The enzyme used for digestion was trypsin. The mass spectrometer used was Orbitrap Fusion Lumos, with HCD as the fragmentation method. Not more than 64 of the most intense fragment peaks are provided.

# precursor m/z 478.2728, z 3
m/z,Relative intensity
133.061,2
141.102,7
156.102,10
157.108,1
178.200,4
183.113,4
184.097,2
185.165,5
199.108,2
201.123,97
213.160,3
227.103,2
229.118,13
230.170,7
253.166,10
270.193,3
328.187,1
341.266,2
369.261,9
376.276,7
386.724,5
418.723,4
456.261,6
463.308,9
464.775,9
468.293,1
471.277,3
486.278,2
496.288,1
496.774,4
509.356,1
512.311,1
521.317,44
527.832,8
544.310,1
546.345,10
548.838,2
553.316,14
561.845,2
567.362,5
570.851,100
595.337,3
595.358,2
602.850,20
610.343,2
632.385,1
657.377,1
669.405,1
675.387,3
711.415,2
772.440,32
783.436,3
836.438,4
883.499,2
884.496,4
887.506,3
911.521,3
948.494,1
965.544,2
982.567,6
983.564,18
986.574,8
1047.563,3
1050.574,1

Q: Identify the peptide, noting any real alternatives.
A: DIVLRPEM(+15.99)SK(+229.16)
Match probability: 99%

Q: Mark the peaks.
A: 201.12 a2, 229.12 b2, 230.17 tag ion, 328.19 b3, 369.26 internal-VLR, 376.28 y1, 386.72 y5-CH4SO++, 418.72 y5++, 463.31 y2, 464.78 y6-CH4SO++, 496.29 internal-LRPE, 496.77 y6++, 521.32 y7-CH4SO++, 544.31 y7-H2O++, 546.35 y3-CH4SO, 553.32 y7++, 570.85 y8-CH4SO++, 602.85 y8++, 610.34 y3, 675.39 y4-CH4SO, 772.44 y5-CH4SO, 836.44 y5